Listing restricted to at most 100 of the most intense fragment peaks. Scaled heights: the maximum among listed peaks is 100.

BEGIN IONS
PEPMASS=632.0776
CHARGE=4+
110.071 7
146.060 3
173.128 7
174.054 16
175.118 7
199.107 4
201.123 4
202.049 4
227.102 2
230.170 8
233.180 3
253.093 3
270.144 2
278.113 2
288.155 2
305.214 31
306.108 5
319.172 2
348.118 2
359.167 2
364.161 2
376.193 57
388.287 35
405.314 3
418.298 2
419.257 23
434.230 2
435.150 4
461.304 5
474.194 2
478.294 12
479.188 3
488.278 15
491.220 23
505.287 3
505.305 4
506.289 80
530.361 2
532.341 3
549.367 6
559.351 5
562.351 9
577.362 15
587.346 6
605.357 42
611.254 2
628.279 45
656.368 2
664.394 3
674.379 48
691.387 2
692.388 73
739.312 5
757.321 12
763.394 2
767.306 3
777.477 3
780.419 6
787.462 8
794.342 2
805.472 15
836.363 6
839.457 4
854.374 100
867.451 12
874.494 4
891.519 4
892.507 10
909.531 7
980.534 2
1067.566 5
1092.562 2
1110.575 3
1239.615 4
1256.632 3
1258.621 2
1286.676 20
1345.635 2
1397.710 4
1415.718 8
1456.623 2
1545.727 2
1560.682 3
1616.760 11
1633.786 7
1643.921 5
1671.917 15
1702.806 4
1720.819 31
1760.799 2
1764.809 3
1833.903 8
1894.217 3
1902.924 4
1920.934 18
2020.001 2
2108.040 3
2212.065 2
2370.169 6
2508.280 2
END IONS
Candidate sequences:
#1 (tmtpro)-NSVSLSW(diox)EK(tmtpro)PEHDGGSR - 90%
Chemical formula: C95[13C]14H171N27[15N]4O37 | Calculated monoisotopic mass: 2524.2803 Da | Share of listed intensity explained: 84% | Bonds covered: 15 of 16 | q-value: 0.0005 | From protein: Titin (Ttn, A2ASS6) | Position in protein: 23852-23868 | Order taken from the database: G15-S16
Peak assignments:
y8: 854.374
b2: 506.289
b4: 692.388
y4: 376.193
b4-H2O: 674.379
y6: 628.279
b3: 605.357
intact tag: 305.214
y12: 1720.819
b1: 419.257
y5: 491.220
y9: 1286.676
y14: 1920.934
b5: 805.472
b2-H2O: 488.278
a3: 577.362
b9: 1671.917
y7: 757.321
a2: 478.294
SW(diox)EK(tmtpro) internal: 867.451
y11-NH3: 1616.760
b6: 892.507
EK(tmtpro) internal: 562.351
b5-H2O: 787.462
y10: 1415.718
y13: 1833.903
y11: 1633.786
y1: 175.118
SL-CO internal: 173.128
H immonium: 110.071
y8-H2O: 836.363
b3-H2O: 587.346
W(diox)EK(tmtpro) internal: 780.419
SW(diox) internal: 306.108
y7-H2O: 739.312
a9: 1643.921
b8: 1239.615
SL internal: 201.123
PE-CO internal: 199.107
y14-H2O: 1902.924
y10-H2O: 1397.710
b6-H2O: 874.494
SW(diox)E internal: 435.150
y12-H2O: 1702.806
a4: 664.394
b7: 1110.575
HD internal: 253.093
a5: 777.477
PEHD internal: 479.188
PE internal: 227.102
PEH internal: 364.161
SW(diox)-CO internal: 278.113
W(diox)E internal: 348.118
SLS-H2O internal: 270.144
K(tmtpro)P internal: 530.361
y6-NH3: 611.254
y5-NH3: 474.194
y3: 319.172
y4-NH3: 359.167
b7-H2O: 1092.562
y15: 2020.001
SLS internal: 288.155

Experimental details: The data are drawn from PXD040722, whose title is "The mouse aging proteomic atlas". Sample from Mus musculus. Experimental condition: strain: C57BL/6J; genotype: wild type; mixed in run: ages 6, 15, 24 and 30 months. enzyme=trypsin. Instrument used: Orbitrap Fusion Lumos.